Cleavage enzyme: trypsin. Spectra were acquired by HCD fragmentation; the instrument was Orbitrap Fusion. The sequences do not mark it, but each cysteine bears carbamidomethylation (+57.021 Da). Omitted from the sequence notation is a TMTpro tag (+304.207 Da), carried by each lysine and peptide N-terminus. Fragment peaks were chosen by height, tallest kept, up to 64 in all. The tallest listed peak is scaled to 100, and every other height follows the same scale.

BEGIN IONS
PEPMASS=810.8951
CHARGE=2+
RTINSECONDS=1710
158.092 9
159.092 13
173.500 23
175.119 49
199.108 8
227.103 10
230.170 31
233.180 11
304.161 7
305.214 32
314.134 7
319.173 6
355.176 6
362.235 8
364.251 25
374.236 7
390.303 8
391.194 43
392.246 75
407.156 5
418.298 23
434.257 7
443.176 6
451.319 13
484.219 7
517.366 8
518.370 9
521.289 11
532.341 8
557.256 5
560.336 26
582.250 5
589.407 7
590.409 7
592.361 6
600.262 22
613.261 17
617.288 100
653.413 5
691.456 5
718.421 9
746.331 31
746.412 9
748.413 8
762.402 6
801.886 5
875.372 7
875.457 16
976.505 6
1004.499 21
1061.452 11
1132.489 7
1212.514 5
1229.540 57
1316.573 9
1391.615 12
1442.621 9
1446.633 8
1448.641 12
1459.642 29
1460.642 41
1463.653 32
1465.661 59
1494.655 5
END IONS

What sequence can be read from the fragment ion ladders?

Precursor: m/z 810.8951; charge: 2+; neutral mass: 1619.776 Da.

y-ion ladder, read starting at the C-terminus, from H2O plus a proton (19.018):
y1 175.119: +156.101 = R
y2 304.161: +129.042 = E
y3 391.194: +87.033 = S
y5 617.288: +226.094 = a gap, perhaps E + P
y6 746.331: +129.043 = E
y7 875.372: +129.041 = E
y8 1061.452: +186.080 = W
y9 1132.489: +71.037 = A
y10 1229.540: +97.051 = P
The last y ion falls 391.24 short of MH+, which corresponds to S with the terminal +304.21

b ladder (N-terminus first), start = proton (1.007):
b1 392.246: +391.239 = S with the terminal +304.21
b3 560.336: +168.090 = a gap, perhaps A + P
b4 746.412: +186.076 = W
b5 875.457: +129.045 = E
b6 1004.499: +129.042 = E

Together the steps give SPAWEE[gap 226.094]SER, with each open stretch written as its mass.

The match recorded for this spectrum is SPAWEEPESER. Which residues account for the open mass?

PE weighs 226.095, for the gap of 226.094.
Calculated mass 1619.775 Da; observed 1619.776 Da.

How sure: 0.99
Annotated peaks: y1 +R = 175.119, y2 +E = 304.161, y3 +S = 391.194, y5 +PE = 617.288, y6 +E = 746.331, y7 +E = 875.372, y8 +W = 1061.452, y9 +A = 1132.489, y10 +P = 1229.540, b1 +S = 392.246, b3 +PA = 560.336, b4 +W = 746.412, b5 +E = 875.457, b6 +E = 1004.499, y1-NH3 = 158.092, y5-NH3 = 600.262, y10-NH3 = 1212.514, a1 = 364.251, a3 = 532.341, a4 = 718.421, a6 = 976.505, precursor-H2O^2 = 801.886, int(EP-CO) = 199.108, int(EP) = 227.103, int(PES) = 314.134, int(PAW) = 355.176, int(EPES) = 443.176, int(PAWE) = 484.219, int(PAWEE) = 613.261, imm(W) = 159.092, cleaved tag = 305.214